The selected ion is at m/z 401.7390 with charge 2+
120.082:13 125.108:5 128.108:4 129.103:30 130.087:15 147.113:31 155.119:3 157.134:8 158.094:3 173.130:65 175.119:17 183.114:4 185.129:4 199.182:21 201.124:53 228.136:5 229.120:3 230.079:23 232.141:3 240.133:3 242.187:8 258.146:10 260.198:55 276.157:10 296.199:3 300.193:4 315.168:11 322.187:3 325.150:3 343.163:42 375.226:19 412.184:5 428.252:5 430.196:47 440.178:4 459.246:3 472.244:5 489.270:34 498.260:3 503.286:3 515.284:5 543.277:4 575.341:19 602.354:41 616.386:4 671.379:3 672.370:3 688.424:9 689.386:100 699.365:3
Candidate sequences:
#1 LSINDIK: near certain, 99%
Chemical formula: C35H63N9O12
Calculated mass: 801.4596 Da
Backbone bonds with an ion: 6 of 6
From protein: Glutamyl-tRNA(Gln) amidotransferase subunit B, chloroplastic/mitochondrial (GATB, Q9FV81)
Organism: Arabidopsis thaliana
Assignments: y1-18 at 129.103, y1-17 at 130.087, y1 at 147.113, a2 at 173.130, b2-18 at 183.114, b2 at 201.124, int IN at 228.136, int DI at 229.120, int ND at 230.079, y2-18 at 242.187, y2 at 260.198, b3-18 at 296.199, int SIN at 315.168, int IND at 343.163, y3 at 375.226, b4 at 428.252, int SIND at 430.196, y4-17 at 472.244, y4 at 489.270, a5 at 515.284, b5 at 543.277, y5 at 602.354, y6-18 at 671.379, y6 at 689.386

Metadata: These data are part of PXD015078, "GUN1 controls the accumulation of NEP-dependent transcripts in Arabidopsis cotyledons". Sampled organism(s): Arabidopsis thaliana. Experimental condition: strain: Col-0; genotype: wild type; material: seedlings (cotyledons); treatment: none (no lincomycin); time: 6 days after sowing; extract: soluble protein fraction. Protease for the digest: trypsin. MS/MS acquired on Q Exactive.